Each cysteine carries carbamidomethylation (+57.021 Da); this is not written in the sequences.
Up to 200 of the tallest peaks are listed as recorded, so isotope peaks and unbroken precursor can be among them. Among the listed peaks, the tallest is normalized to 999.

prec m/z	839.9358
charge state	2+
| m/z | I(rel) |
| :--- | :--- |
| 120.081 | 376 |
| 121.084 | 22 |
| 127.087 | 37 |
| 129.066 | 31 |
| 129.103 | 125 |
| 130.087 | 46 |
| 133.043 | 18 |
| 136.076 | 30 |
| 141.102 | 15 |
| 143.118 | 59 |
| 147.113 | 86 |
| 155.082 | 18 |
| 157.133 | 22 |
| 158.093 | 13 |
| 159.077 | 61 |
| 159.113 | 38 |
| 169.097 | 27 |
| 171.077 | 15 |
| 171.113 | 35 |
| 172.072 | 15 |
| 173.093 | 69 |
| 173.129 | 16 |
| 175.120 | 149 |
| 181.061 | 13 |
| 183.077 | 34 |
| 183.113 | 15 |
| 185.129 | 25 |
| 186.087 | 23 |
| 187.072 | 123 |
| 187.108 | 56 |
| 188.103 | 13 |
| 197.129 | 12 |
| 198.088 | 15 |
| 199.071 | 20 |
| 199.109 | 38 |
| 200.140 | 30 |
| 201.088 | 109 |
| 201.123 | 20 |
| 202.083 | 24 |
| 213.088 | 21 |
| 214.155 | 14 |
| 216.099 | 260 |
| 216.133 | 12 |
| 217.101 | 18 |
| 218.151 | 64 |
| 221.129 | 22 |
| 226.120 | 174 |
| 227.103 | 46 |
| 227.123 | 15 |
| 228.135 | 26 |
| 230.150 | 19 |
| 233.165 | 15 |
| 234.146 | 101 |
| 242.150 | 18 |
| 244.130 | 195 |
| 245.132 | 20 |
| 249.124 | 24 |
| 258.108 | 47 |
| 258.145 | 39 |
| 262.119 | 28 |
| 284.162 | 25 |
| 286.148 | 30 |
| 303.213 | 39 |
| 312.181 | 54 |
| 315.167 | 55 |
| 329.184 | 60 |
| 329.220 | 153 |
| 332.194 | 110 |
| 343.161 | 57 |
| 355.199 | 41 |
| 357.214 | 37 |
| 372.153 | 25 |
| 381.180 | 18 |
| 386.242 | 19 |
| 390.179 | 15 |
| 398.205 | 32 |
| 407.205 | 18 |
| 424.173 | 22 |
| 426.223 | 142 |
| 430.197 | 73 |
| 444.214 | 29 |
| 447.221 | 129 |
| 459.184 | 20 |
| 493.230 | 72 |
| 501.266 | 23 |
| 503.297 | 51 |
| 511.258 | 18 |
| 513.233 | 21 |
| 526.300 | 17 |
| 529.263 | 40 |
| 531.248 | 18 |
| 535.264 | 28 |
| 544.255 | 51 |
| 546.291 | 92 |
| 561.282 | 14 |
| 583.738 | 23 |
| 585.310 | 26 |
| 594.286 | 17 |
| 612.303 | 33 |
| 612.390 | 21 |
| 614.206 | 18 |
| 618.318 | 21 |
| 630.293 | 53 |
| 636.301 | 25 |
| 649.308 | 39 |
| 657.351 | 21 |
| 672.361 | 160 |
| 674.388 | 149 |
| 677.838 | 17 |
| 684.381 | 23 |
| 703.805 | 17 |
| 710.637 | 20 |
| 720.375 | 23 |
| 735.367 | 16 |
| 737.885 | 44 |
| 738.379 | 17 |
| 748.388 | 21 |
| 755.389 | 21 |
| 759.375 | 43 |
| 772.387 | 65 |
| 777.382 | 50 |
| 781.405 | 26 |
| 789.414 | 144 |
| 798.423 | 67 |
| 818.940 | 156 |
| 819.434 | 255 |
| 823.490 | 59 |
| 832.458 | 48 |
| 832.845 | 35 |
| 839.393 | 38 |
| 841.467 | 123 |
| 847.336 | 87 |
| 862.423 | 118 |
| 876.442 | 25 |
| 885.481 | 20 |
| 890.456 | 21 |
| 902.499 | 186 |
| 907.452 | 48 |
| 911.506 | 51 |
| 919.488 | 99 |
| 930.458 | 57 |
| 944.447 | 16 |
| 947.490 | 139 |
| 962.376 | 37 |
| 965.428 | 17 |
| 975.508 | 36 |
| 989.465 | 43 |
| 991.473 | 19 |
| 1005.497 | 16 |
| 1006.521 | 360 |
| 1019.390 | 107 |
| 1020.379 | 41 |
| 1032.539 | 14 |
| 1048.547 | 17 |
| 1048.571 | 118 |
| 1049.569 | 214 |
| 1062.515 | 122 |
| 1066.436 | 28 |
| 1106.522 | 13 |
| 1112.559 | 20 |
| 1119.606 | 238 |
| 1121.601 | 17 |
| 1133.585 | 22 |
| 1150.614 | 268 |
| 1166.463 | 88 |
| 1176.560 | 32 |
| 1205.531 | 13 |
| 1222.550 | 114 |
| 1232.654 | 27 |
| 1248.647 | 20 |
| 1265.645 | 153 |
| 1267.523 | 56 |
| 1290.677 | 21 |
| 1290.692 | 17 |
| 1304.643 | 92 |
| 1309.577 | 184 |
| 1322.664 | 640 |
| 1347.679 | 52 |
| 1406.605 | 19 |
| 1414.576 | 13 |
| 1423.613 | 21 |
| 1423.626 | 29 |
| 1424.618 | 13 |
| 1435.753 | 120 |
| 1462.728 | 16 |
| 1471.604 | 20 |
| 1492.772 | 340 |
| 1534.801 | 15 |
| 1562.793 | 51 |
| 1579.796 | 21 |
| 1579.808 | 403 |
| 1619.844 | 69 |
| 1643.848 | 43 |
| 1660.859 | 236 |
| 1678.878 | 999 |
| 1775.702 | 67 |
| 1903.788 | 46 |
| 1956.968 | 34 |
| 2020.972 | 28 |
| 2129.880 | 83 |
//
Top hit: VSGLGDTFIDKVDNAK [99%]
Modifications: none
Precursor mass error: -0.2 ppm
Bond coverage: 15 of 15
Neutral mass: 1677.857 Da
Assigned peaks:
120.08,F immonium
121.08,F immonium iso1
129.10,y1-H2O
130.09,y1-NH3
143.12,internal GL-CO
147.11,y1
158.09,internal NA-CO
159.11,a2
169.10,b2-H2O
171.11,internal GL
186.09,internal NA
187.11,b2
200.14,y2-H2O
201.12,y2-NH3
216.13,a3
218.15,y2
221.13,internal TF-CO
226.12,b3-H2O
227.12,b3-H2O iso1
228.14,internal GLG
244.13,b3
245.13,b3 iso1
249.12,internal TF
258.15,internal SGL
315.17,y3-NH3
329.22,a4
332.19,y3
343.16,internal GLGD
357.21,b4
430.20,y4-NH3
447.22,y4
501.27,a6
511.26,b6-H2O
529.26,b6
546.29,y5
612.30,b7-H2O
674.39,y6
737.89,y14-H2O 2+
759.38,b8-H2O
772.39,y7-NH3
777.38,b8
781.41,y15-H2O 2+
789.41,y7
902.50,y8
1005.50,b10
1032.54,y9-NH3
1049.57,y9
1133.59,b11
1150.61,y10
1232.65,b12
1265.65,y11
1304.64,y12-H2O
1322.66,y12
1347.68,b13
1435.75,y13
1492.77,y14
1579.81,y15
1678.88,p

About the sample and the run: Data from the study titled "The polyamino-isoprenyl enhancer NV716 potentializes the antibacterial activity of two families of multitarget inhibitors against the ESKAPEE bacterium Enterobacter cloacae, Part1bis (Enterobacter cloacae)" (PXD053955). This one is from Enterobacter cloacae. Sample conditions: strain: ATCC 23355; material: cell lysate; extract: streptavidin enrichment of click-labelled proteins. Digest: trypsin. Mass spectrometer: Q Exactive Plus. Where isotope peaks gave a fragment's charge, it was converted to its singly charged m/z.